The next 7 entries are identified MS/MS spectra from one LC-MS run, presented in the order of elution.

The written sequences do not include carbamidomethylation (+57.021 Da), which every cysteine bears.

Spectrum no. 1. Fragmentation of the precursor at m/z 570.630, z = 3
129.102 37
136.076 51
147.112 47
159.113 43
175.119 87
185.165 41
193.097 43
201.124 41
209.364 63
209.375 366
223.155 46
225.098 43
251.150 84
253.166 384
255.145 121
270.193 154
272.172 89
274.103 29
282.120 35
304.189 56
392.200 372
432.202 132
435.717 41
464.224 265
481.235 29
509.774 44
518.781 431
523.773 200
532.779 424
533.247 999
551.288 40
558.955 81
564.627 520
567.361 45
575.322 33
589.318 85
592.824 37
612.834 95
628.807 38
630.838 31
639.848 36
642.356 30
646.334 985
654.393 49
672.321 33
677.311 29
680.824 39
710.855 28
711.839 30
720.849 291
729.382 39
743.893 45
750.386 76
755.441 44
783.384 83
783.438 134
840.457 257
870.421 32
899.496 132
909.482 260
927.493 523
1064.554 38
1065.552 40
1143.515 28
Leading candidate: LRPSLSEGSHITCPR
Confidence: almost certain, 99%
Precursor neutral mass: 1708.868 Da
Residues whose order the peaks leave open: L1-R2
Peaks accounted for:
175.119	y1
201.124	int. SL
223.155	int. HI-CO
225.098	int. SH
251.150	int. HI
253.166	b2-NH3
255.145	y2-NH3
270.193	b2
272.172	y2
274.103	int. SEG
282.120	int. GSH
392.200	y6^2+
432.202	y3
435.717	y7^2+
464.224	y8^2+
523.773	b10-H2O^2+
532.779	b10^2+
533.247	y4
564.627	p-H2O^3+
567.361	b5
589.318	b11^2+
628.807	y11^2+
630.838	b12-H2O^2+
639.848	b12^2+
646.334	y5
654.393	b6
672.321	y12^2+
710.855	b13-H2O^2+
711.839	y13-H2O^2+
720.849	y13^2+
755.441	a7
783.438	b7
840.457	b8
870.421	y7
899.496	a9
909.482	b9-H2O
927.493	b9
1064.554	b10
1065.552	b10 isotope
1143.515	y10

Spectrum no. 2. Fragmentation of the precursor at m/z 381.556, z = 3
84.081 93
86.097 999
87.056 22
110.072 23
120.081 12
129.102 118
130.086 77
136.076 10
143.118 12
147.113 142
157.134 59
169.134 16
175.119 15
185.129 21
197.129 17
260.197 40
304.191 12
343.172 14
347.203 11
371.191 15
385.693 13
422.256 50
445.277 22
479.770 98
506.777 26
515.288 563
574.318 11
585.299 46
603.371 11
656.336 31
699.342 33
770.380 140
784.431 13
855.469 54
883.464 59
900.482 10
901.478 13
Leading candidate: IADRIEANLK
Confidence: almost certain, 99%
Precursor neutral mass: 1141.646 Da
Residues whose order the peaks leave open: R4-I5, A7-N8
Peaks accounted for:
84.081	K-NH3 immonium
86.097	L/I immonium
87.056	N immonium
129.102	y1-H2O
130.086	y1-NH3
147.113	y1
157.134	a2
185.129	b2
260.197	y2
343.172	int. ADR
422.256	y7^2+
445.277	y4
479.770	y8^2+
506.777	y9-NH3^2+
515.288	y9^2+
574.318	y5
855.469	a8
883.464	b8

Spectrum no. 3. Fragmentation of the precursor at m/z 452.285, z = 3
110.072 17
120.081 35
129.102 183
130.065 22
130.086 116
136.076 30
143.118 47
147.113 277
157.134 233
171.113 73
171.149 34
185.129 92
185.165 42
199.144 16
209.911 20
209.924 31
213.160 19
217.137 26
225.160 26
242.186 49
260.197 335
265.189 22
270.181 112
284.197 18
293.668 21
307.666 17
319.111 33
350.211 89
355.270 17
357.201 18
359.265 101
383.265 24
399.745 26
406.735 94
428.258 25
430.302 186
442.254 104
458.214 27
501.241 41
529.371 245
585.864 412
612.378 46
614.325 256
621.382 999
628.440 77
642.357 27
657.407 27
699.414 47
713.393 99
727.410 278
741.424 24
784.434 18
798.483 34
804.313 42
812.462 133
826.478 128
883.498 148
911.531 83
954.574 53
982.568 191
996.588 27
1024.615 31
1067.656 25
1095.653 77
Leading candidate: IASRGELVVAVLK
Confidence: almost certain, 99%
Precursor neutral mass: 1353.833 Da
Residues whose order the peaks leave open: S3-R4, G5-E6
Peaks accounted for:
129.102	y1-H2O
130.086	y1-NH3
143.118	int. VA-CO
147.113	y1
157.134	a2
171.113	int. VA
171.149	int. VV-CO
185.129	b2
185.165	int. LV-CO
199.144	int. VV
213.160	int. LV
242.186	y2-H2O
260.197	y2
265.189	y5^2+
270.181	int. VVA
284.197	int. AVL
307.666	b6^2+
359.265	y3
383.265	int. LVVA
428.258	b4
430.302	y4
529.371	y5
585.864	y11^2+
612.378	y12-H2O^2+
614.325	b6
621.382	y12^2+
628.440	y6
699.414	a7
727.410	b7
798.483	a8
826.478	b8
996.588	b10
1067.656	a11
1095.653	b11

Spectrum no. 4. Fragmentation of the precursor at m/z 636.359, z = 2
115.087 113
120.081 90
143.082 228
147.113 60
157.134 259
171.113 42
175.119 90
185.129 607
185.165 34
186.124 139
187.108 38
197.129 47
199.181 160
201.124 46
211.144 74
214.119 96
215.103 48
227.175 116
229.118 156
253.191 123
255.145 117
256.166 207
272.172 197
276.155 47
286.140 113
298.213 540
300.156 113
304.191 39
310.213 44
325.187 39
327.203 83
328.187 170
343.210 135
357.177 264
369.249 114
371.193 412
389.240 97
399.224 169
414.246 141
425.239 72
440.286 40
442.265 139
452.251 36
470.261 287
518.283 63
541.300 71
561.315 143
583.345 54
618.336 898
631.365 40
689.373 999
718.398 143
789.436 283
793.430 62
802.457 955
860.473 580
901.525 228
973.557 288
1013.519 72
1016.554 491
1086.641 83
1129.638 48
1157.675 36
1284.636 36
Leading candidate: AAIDVLAGFAAPR
Confidence: almost certain, 99%
Precursor neutral mass: 1270.703 Da
Residues whose order the peaks leave open: none
Peaks accounted for:
115.087	a2
120.081	F immonium
143.082	b2
175.119	y1
187.108	int. DV-CO
201.124	int. ID-CO
215.103	int. DV
229.118	int. ID
255.145	y2-NH3
256.166	b3
272.172	y2
300.156	int. AID
328.187	int. IDV
343.210	y3
371.193	b4
399.224	int. AIDV
414.246	y4
442.265	a5
452.251	b5-H2O
470.261	b5
561.315	y5
583.345	b6
618.336	y6
689.373	y7
802.457	y8
901.525	y9
1016.554	y10
1129.638	y11
Likely also present: LALLAASLELEK (2+, m/z 635.88): y1 147.113, b2 185.129, y2 276.155, b3 298.213, y3 389.240, y4 518.283, y5 631.365, y6 718.398, y7 789.436, y8 860.473, y9 973.557, y10 1086.641, y11 1157.675

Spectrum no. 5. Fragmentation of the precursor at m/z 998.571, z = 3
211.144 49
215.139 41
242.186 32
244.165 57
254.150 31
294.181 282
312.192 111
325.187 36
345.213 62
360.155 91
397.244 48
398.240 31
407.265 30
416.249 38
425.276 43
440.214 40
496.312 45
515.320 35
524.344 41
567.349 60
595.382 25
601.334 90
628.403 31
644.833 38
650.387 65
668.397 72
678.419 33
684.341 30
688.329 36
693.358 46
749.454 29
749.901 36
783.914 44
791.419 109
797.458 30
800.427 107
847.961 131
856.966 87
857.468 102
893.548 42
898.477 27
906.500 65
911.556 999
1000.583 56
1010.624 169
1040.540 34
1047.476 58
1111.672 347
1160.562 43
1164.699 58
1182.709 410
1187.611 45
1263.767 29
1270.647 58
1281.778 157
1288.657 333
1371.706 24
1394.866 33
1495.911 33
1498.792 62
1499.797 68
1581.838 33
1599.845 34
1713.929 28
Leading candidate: KLPFDPVQDFTPITLVATVPSVLVATPK
Confidence: almost certain, 99%
Precursor neutral mass: 2992.691 Da
Residues whose order the peaks leave open: K1-L2, P3-D5, P6-V7, Q8-D9, P20-V22, P27-K28
Peaks accounted for:
211.144	int. LP
215.139	int. IT
242.186	b2
244.165	y2
294.181	int. TPI-H2O
312.192	int. TPI
325.187	int. PVQ
345.213	y3
360.155	int. PFD
397.244	int. PSVL
398.240	y4-H2O
416.249	y4
425.276	int. PITL
440.214	int. DPVQ
496.312	int. PSVLV
515.320	y5
524.344	int. PITLV
567.349	int. PSVLVA
595.382	int. PITLVA
601.334	b5
628.403	y6
644.833	b11^2+
688.329	int. PVQDFT
693.358	b12^2+
749.901	b13^2+
791.419	b14-H2O^2+
797.458	b7
800.427	b14^2+
847.961	b15-H2O^2+
856.966	b15^2+
857.468	b15^2+ isotope
893.548	y9-H2O
906.500	b16^2+
911.556	y9
1010.624	y10
1040.540	b9
1111.672	y11
1164.699	y12-H2O
1182.709	y12
1187.611	b10
1263.767	y13-H2O
1270.647	b11-H2O
1281.778	y13
1288.657	b11
1394.866	y14
1495.911	y15
1498.792	b13
1499.797	b13 isotope
1581.838	b14-H2O
1599.845	b14

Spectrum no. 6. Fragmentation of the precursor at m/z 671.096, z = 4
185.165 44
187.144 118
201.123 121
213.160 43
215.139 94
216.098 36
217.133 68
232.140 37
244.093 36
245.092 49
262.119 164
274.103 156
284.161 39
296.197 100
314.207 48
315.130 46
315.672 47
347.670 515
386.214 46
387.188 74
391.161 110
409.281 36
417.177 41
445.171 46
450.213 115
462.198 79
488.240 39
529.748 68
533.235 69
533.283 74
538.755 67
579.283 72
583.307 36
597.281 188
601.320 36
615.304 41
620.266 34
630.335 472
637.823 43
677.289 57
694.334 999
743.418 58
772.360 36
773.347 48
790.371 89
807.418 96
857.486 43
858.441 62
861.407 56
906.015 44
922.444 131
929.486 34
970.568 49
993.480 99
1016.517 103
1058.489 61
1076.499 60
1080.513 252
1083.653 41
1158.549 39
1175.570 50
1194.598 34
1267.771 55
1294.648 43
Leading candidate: FNEAASGLANTVVLTISADLPFAM(+15.99)GR
Confidence: almost certain, 99%
Precursor neutral mass: 2680.355 Da
Residues whose order the peaks leave open: F1-N2, N10-T11, V13-L14, T15-I16, A23-M24, G25-R26
Peaks accounted for:
185.165	int. VL-CO
187.144	int. LT-CO
201.123	int. TV
213.160	int. VL
215.139	int. LT
216.098	int. NT
232.140	y2
244.093	int. NE
245.092	b2-NH3
262.119	b2
274.103	int. SAD
296.197	int. VLT-H2O
314.207	int. VLT
315.130	int. NEA
315.672	y6-CH4SO^2+
347.670	y6^2+
386.214	y4-CH4SO
387.188	int. ISAD
391.161	b3
445.171	b4-NH3
450.213	y4
462.198	b4
488.240	y9-H2O^2+
533.235	b5
533.283	y5-CH4SO
597.281	y5
620.266	b6
630.335	y6-CH4SO
677.289	b7
694.334	y6
743.418	y7-CH4SO
772.360	b8-H2O
773.347	b8-NH3
790.371	b8
807.418	y7
858.441	y8-CH4SO
861.407	b9
922.444	y8
929.486	y9-CH4SO
993.480	y9
1016.517	y10-CH4SO
1058.489	b11-H2O
1076.499	b11
1080.513	y10
1158.549	b12-NH3
1175.570	b12
1294.648	y12

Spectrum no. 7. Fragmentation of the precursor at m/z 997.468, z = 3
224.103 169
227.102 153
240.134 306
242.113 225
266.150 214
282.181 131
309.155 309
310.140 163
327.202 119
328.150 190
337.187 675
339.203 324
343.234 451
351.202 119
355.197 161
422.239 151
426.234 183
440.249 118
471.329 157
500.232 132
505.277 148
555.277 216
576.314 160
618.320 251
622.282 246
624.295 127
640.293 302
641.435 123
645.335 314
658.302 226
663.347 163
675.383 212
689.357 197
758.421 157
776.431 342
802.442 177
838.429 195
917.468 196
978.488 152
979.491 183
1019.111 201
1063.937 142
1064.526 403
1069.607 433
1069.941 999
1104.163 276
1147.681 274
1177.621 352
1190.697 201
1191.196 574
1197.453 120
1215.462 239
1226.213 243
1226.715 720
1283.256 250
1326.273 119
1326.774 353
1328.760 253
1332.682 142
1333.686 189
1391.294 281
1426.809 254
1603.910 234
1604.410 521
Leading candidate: FAEAM(+15.99)GDDFNTPIAMSVLFDLASEINR
Confidence: highly likely, 90%
Precursor neutral mass: 2989.382 Da
Residues whose order the peaks leave open: F1-T11, P12-V17, L18-F19, E24-R27
Peaks accounted for:
266.150	y4^2+
618.320	y5
689.357	y6
802.442	y7
917.468	y8
1177.621	y10
1197.453	b11-H2O
1215.462	b11

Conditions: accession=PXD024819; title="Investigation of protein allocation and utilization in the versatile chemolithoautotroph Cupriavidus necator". Sample source (organism): Cupriavidus necator H16. Recorded for this sample: strain: H16 (DSM 428); genome: GCA_000009285.2; material: whole cells; setting: chemostat steady state; medium: minimal medium, ammonium limitation (fructose carbon source); dilution rate: 0.20 per hour. Digestion of the proteins employed trypsin. Data were collected with HCD fragmentation on Q Exactive HF.